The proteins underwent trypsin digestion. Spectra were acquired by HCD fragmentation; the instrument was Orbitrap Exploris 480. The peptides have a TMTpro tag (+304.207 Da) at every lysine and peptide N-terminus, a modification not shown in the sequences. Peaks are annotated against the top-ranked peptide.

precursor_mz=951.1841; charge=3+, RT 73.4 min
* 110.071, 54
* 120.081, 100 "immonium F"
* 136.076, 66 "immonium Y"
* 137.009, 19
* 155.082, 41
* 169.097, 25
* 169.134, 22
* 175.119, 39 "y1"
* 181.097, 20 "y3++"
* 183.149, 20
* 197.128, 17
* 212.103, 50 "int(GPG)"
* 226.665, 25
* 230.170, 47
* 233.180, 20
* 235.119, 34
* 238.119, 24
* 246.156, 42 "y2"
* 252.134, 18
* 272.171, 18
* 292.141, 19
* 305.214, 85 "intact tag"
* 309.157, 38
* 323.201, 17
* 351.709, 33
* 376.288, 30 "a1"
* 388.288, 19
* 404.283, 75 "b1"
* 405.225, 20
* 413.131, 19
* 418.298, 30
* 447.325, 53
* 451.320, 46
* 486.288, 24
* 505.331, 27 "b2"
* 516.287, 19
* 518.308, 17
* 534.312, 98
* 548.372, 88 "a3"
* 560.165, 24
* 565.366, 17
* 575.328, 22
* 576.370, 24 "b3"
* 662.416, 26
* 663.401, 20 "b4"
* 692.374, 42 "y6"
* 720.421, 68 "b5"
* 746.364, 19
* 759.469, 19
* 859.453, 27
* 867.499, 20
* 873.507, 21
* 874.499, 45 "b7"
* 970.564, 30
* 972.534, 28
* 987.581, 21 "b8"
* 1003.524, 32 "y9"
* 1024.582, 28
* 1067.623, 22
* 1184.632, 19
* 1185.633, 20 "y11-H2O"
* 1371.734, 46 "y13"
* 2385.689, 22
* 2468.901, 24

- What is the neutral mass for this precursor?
  Using (m/z − 1.00728) × 3, the mass is 2850.530 Da.

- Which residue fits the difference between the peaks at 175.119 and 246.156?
  Subtraction gives 71.037, which matches the residue mass of alanine (A) (71.037).

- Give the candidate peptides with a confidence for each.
  VTASGPGLSSYGVPASLPVDFAIDAR
P(correct): 90%
Other possibilities: none found